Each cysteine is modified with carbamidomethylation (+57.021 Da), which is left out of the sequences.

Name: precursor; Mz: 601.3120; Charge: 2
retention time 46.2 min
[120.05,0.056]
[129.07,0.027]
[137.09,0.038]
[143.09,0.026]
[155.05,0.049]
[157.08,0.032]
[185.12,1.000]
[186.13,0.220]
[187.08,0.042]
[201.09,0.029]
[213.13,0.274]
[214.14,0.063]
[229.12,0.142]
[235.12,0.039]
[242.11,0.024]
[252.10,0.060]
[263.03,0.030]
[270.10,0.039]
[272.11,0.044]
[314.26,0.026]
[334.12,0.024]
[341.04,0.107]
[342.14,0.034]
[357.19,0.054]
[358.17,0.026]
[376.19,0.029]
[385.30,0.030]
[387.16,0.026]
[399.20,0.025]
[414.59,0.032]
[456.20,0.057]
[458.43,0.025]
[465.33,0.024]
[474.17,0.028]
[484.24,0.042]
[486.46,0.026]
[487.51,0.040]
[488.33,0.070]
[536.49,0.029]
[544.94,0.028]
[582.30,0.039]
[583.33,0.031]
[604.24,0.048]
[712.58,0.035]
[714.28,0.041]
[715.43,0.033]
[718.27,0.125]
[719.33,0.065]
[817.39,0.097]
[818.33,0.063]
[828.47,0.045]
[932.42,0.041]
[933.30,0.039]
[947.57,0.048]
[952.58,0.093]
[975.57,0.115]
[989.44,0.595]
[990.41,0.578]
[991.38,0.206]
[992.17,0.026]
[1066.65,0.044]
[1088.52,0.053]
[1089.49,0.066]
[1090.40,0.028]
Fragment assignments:
mz,ion
155.05,y1
341.04,y3
456.20,y4
718.27,y6
817.39,y7
932.42,y8
989.44,y9
1088.52,y10
213.13,b2
270.10,b3
385.30,b4
484.24,b5
137.09,y1-H2O
252.10,b3-H2O
185.12,a2
242.11,a3
357.19,a4
120.05,imm(F)
719.33,y6 M+1
818.33,y7 M+1
Candidates, best first:
1. LVGDVDFDSVK(+8.01), 99%
Formula: C47[13C]6H84N10[15N]2O19 | Theoretical neutral mass: 1200.6118 Da | Precursor error: -1.9 ppm | Organism: Saccharomyces cerevisiae | Neutral mass: 1200.609 Da | Order not shown by the fragments: D6-F7, S9-V10

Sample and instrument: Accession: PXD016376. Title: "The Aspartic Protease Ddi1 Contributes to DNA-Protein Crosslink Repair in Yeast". Material from Saccharomyces cerevisiae was analysed. The sample: material: chromatin fraction. Digestion protease: trypsin. The instrument was Orbitrap Fusion, and the fragmentation method was HCD. Low-resolution MS/MS; allow 0.5 m/z on fragment masses.